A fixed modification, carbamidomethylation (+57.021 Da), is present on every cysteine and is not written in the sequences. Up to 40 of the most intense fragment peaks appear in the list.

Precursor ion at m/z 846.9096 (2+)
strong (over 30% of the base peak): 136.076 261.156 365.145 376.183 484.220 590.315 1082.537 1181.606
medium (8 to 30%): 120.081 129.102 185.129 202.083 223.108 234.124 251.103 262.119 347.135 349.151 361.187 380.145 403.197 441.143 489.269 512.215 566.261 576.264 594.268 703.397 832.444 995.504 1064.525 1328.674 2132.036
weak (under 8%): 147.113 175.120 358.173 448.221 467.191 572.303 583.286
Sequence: YSNFVSYEITLN[Deamidated]GGK
Confidence: high, 99%
Elemental formula: C77H113N17O26 | Error: +0.2 ppm | Backbone bonds with an ion: 12 of 14 | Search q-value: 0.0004 | Taxon: Trypanosoma brucei
Peak annotations:
| m/z | ion |
|---|---|
| 147.113 | y1 |
| 261.156 | y3 |
| 376.183 | y4 |
| 489.269 | y5 |
| 590.315 | y6 |
| 703.397 | y7 |
| 832.444 | y8 |
| 995.504 | y9 |
| 1082.537 | y10 |
| 1181.606 | y11 |
| 1328.674 | y12 |
| 251.103 | b2 |
| 365.145 | b3 |
| 512.215 | b4 |
| 129.102 | y1-H2O |
| 358.173 | y4-H2O |
| 572.303 | y6-H2O |
| 1064.525 | y10-H2O |
| 347.135 | b3-H2O |
| 223.108 | a2 |
| 484.220 | a4 |
| 202.083 | SN internal |
| 234.124 | NF-CO internal |
| 262.119 | NF internal |
| 349.151 | SNF internal |
| 361.187 | NFV internal |
| 380.145 | SYE internal |
| 448.221 | SNFV internal |
| 120.081 | imm(F) |
| 136.076 | imm(Y) |

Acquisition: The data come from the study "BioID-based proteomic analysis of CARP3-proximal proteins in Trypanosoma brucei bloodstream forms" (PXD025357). Species: Trypanosoma brucei. Recorded for this sample: material: cells; time: bloodstream form. The peptides result from digestion with trypsin. Instrument of acquisition: Q Exactive. Peaks come from MaxQuant's processed lists, in which most multiply charged fragments are given as 1+.